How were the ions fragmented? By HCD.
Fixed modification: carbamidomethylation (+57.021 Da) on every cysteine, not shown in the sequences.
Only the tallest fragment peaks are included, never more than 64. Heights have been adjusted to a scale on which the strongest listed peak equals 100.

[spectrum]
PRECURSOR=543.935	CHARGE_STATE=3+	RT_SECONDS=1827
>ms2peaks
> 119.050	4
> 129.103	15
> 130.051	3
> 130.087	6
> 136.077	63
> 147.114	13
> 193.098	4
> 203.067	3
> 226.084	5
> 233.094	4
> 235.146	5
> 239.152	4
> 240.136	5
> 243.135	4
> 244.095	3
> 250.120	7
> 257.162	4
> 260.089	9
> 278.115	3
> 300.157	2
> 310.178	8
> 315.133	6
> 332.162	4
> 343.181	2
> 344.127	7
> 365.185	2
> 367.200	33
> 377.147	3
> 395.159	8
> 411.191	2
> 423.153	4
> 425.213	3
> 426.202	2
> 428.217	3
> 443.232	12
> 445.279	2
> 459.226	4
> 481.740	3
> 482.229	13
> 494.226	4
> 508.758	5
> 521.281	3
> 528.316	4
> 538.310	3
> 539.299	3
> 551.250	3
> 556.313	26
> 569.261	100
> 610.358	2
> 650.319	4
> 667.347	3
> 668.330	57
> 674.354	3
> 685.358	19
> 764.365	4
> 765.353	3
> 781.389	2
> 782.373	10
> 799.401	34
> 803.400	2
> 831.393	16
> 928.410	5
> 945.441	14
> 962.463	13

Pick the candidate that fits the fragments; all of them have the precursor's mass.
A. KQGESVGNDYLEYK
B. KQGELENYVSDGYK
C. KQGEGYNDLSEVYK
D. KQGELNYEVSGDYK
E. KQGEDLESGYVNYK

B
A count of matched b and y ions gives 4 for A, 16 for B, 5 for C, 10 for D and 4 for E.

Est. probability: 0.99
Peak annotations: y5 at 569.26; imm. Y at 136.08; y6 at 668.33; b7 at 799.40; y3 at 367.20; b5 at 556.31; b6 at 685.36; y7 at 831.39; y1-H2O at 129.10; y8 at 945.44; b8 at 962.46; y1 at 147.11; y4 at 482.23; b4 at 443.23; b7-NH3 at 782.37; int(SDG) at 260.09; y2 at 310.18; int(NY-CO) at 250.12; int(QGE) at 315.13; y1-NH3 at 130.09; y8-NH3 at 928.41; b2-NH3 at 240.14; int(EN-H2O) at 226.08; int(EL) at 243.14; int(SDGY) at 423.15; b2 at 257.16; y6-H2O at 650.32; a5 at 528.32; b2-H2O at 239.15; int(NY) at 278.12; y5-H2O at 551.25; int(SD) at 203.07; b8^2+ at 481.74; b6-H2O at 667.35; int(QGEL) at 428.22; b4-H2O at 425.21; int(EN) at 244.10; b7-H2O at 781.39; b4-NH3 at 426.20; int(GEL) at 300.16; b6^2+ at 343.18